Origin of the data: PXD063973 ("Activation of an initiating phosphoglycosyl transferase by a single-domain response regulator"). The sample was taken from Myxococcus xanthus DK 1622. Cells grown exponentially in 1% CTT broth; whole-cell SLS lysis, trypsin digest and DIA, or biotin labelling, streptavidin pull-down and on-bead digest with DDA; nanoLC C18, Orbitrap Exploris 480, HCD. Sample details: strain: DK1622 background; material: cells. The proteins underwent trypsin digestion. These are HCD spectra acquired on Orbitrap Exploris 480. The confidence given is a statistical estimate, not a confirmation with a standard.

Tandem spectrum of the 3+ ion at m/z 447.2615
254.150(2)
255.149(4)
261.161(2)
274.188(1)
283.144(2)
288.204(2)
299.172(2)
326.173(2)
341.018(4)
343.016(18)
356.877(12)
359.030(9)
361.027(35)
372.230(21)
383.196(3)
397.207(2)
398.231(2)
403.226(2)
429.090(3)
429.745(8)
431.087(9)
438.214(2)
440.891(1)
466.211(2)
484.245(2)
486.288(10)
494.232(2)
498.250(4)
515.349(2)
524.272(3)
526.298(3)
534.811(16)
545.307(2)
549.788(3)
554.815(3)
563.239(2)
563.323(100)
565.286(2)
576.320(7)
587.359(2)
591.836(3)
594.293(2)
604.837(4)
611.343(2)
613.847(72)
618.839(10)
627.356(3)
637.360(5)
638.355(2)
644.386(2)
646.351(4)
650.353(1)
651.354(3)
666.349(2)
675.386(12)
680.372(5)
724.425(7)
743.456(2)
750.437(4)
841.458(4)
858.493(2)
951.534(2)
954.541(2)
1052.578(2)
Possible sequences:
#1 LTGPLDVEALRR - secure
Modifications: none; Matched intensity: 58%; Cleavages seen: 8 of 11; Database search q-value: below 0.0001; From protein: Non-ribosomal peptide synthetase/polyketide synthase (MXAN_3779, Q1D5W2); Residues: 2205-2216; Species: Myxococcus xanthus; Precursor neutral mass: 1338.763 Da; Residues whose order the peaks leave open: A9-R12
Explained peaks: 254.150 = b3-H2O, 326.173 = PLD internal, 356.877 = y9³⁺, 372.230 = y6²⁺, 383.196 = GPLD internal, 429.745 = y7²⁺, 486.288 = y8²⁺, 515.349 = y4, 526.298 = y9-NH3²⁺, 534.811 = y9²⁺, 554.815 = y10-NH3²⁺, 563.323 = y10²⁺, 604.837 = y11-H2O²⁺, 613.847 = y11²⁺, 627.356 = y5-NH3, 644.386 = y5, 743.456 = y6, 841.458 = y7-NH3, 858.493 = y7, 954.541 = y8-NH3